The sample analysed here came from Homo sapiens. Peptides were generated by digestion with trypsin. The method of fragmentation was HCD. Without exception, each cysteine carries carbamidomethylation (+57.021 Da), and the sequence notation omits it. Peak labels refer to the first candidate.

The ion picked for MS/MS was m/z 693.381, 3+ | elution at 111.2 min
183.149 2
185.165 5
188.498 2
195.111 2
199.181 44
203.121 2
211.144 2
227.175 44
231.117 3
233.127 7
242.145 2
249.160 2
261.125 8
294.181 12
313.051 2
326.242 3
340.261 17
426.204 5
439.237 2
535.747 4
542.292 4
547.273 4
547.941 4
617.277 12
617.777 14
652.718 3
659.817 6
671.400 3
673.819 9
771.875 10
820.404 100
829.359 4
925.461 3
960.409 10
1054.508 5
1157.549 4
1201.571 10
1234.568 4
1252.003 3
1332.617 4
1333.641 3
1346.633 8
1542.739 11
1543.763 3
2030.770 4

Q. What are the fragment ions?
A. 183.15 is int PI-CO, 195.11 is int PP, 199.18 is a2, 211.14 is int PI, 227.18 is b2, 294.18 is y2, 326.24 is int IIV, 340.26 is b3, 439.24 is int PPIM, 771.88 is y12(2+), 820.40 is y13(2+), 925.46 is y7, 1054.51 is y8, 1201.57 is y9, 1332.62 is y10, 1542.74 is y12

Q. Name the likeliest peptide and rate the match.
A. IIIVPPIMFESHMYIFK
Posterior probability: 99%
Other possibilities: none found

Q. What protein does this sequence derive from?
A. 2-hydroxyacylsphingosine 1-beta-galactosyltransferase (UGT8, Q16880), residues 23 to 39.